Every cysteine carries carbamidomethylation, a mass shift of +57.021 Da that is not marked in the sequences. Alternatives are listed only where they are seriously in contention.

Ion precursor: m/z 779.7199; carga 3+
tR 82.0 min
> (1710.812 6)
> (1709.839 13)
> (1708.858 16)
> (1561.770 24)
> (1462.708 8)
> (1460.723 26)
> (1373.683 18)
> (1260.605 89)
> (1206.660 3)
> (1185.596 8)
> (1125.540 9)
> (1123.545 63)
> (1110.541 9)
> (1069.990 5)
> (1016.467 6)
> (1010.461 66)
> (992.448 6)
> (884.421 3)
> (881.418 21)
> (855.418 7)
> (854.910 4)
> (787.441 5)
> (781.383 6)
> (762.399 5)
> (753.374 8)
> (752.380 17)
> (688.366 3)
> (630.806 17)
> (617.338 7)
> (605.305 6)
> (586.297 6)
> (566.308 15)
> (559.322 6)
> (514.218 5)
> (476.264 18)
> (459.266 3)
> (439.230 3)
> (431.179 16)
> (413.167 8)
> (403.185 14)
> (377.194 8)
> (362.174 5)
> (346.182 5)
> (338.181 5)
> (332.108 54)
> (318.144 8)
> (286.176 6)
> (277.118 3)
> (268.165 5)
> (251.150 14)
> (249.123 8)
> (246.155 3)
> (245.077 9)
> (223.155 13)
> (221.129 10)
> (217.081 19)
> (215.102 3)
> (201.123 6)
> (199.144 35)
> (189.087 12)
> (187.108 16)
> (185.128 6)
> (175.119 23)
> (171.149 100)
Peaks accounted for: y1 +R = 175.119, y2 +A = 246.155, y3 +M = 377.194, y4 +V = 476.264, y5 +E = 605.305, y6 +F = 752.380, y7 +E = 881.418, y8 +E = 1010.461, y9 +I = 1123.545, y10 +H = 1260.605, y10^2 = 630.806, y11 +I = 1373.683, y12 +S = 1460.723, y13 +T = 1561.770, y13^2 = 781.383, y14^2 +F = 854.910, b2 +VV = 199.144, b3 +S = 286.176, y8-H2O = 992.448, y19-H2O^2 = 1110.541, b3-H2O = 268.165, a2 = 171.149, internal-VS = 187.108, internal-TS = 189.087, internal-SI = 201.123, internal-DV = 215.102, internal-SE = 217.081, internal-FT-CO = 221.129, internal-IH-CO = 223.155, internal-ED = 245.077, internal-FT = 249.123, internal-IH = 251.150, internal-EF = 277.118, internal-SED = 332.108, internal-SIH = 338.181, internal-VSED = 431.179, internal-TSIH = 439.230, y14^2 13C = 855.418
First choice: VVSEDVFTSIHIEEFEVMAR (0.99)
Molecular formula: C104H161N25O34S
Calculated mass: 2336.1358 Da
Error: +0.9 ppm
Backbone bonds with an ion: 16 of 19
Measured neutral mass: 2336.138 Da
Residues whose order the peaks leave open: E4-V6

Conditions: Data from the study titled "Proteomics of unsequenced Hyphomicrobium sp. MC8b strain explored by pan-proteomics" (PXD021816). Species of origin: Hyphomicrobium sp. MC8b. Experimental condition: strain: MC8b; material: cells; medium: mineral minimal medium; time: exponential phase; genome: PRJEB40967. Digestion: trypsin. Instrument for these spectra: Q Exactive HF.